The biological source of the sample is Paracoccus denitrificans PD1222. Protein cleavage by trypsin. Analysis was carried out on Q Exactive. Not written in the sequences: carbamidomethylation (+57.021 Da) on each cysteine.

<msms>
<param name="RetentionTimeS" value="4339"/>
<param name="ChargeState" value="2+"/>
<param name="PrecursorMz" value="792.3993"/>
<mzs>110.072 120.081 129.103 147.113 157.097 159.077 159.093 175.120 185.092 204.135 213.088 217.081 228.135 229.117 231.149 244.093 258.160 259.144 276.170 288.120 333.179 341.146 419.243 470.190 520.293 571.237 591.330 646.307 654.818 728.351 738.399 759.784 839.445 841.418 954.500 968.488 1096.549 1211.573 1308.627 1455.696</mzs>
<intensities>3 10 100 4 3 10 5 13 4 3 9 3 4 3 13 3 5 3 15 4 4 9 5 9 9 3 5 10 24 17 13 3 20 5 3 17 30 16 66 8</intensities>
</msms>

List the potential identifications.
KFPDQETFATMIR, 99%

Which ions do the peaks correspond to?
[(120.081, "Imm-F"), (175.120, "y1"), (185.092, "internal PD-28"), (213.088, "internal PD"), (244.093, "internal DQ"), (258.160, "b2-18"), (259.144, "b2-17"), (276.170, "b2"), (341.146, "internal PDQ"), (419.243, "y3"), (470.190, "internal PDQE"), (520.293, "y4"), (571.237, "internal PDQET"), (591.330, "y5"), (646.307, "y11-17^2+"), (654.818, "y11^2+"), (728.351, "y12^2+"), (738.399, "y6"), (839.445, "y7"), (968.488, "y8"), (1096.549, "y9"), (1211.573, "y10"), (1308.627, "y11"), (1455.696, "y12")]